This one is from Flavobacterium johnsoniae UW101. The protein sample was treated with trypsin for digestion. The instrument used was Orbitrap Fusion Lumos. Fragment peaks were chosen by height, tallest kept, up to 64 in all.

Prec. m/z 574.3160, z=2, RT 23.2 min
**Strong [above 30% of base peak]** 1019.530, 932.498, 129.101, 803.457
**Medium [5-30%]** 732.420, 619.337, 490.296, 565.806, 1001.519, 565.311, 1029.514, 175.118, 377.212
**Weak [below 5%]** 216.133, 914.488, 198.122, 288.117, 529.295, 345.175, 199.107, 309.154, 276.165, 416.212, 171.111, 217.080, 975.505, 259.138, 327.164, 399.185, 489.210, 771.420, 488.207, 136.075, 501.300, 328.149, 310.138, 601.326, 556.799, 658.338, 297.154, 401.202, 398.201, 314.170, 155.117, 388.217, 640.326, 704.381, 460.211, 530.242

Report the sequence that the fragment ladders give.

At charge 2+, a precursor m/z of 574.3160 gives a neutral mass of 1146.617 Da.

With water plus a proton (19.018) as the starting point, the y ladder from the C-terminus reads:
y1 175.118: +156.100 = R
y2 276.165: +101.047 = T
y3 377.212: +101.047 = T
y4 490.296: +113.084 = L/I
y5 619.337: +129.041 = E
y6 732.420: +113.083 = L/I
y7 803.457: +71.037 = A
y8 932.498: +129.041 = E
y9 1019.530: +87.032 = S
From the final y ion to the full peptide (MH+): 128.09 = K

Beginning at a proton (1.007), read the b ions from the N-terminus:
b2 216.133: +215.126 = possibly K + S (order not shown)
b3 345.175: +129.042 = E
b4 416.212: +71.037 = A
b5 529.295: +113.083 = L/I
b6 658.338: +129.043 = E
b7 771.420: +113.082 = L/I
Last b ion to MH+ minus water: 358.19 = a stretch that the mass alone does not identify

The peptide KSEALELTTR is the match, with a theoretical mass of 1146.624 Da. Caveat: nothing in these steps tells L from I.

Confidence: 0.99
Explained peaks:
  175.118 y(1)
  276.165 y(2)
  377.212 y(3)
  490.296 y(4)
  619.337 y(5)
  732.420 y(6)
  803.457 y(7)
  932.498 y(8)
  1019.530 y(9)
  216.133 b(2)
  345.175 b(3)
  416.212 b(4)
  529.295 b(5)
  658.338 b(6)
  771.420 b(7)
  259.138 y(2)-NH3
  601.326 y(5)-H2O
  914.488 y(8)-H2O
  1001.519 y(9)-H2O
  198.122 b(2)-H2O
  199.107 b(2)-NH3
  327.164 b(3)-H2O
  328.149 b(3)-NH3
  398.201 b(4)-H2O
  399.185 b(4)-NH3
  640.326 b(6)-H2O
  388.217 a(4)
  501.300 a(5)
  565.311 p-H2O 2+
  565.806 p-NH3 2+
  217.080 internal SE
  288.117 internal SEA
  314.170 internal EAL
  401.202 internal SEAL